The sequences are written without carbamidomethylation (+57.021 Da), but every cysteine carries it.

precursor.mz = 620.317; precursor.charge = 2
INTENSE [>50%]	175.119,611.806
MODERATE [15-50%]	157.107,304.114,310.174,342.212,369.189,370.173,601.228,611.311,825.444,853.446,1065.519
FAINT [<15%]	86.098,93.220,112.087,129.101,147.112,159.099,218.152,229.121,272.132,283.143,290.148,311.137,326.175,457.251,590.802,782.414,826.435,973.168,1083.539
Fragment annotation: 175.119 (y1 +R); 290.148 (y2 +N[Deamidated]); 1083.539 (y11); 782.414 (b8); 853.446 (b9 +A); 1065.519 (b11 +PN[Deamidated]); 369.189 (y3-H2O); 370.173 (y3-NH3); 825.444 (a9); 611.311 (p-H2O²⁺); 611.806 (p-NH3²⁺); 112.087 (imm. R-NH3)
Match: RPGSMGPVAPN[Deamidated]R, 0.80
Observed mass: 1238.619 Da

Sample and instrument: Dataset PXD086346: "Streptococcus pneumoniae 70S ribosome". Material from Streptococcus pneumoniae TIGR4 was analysed. The sample: strain: TIGR4; material: purified 70S ribosome; extract: in-gel trypsin digest, three gel slices. Digestion: trypsin. Mass spectrometer: Q Exactive HF.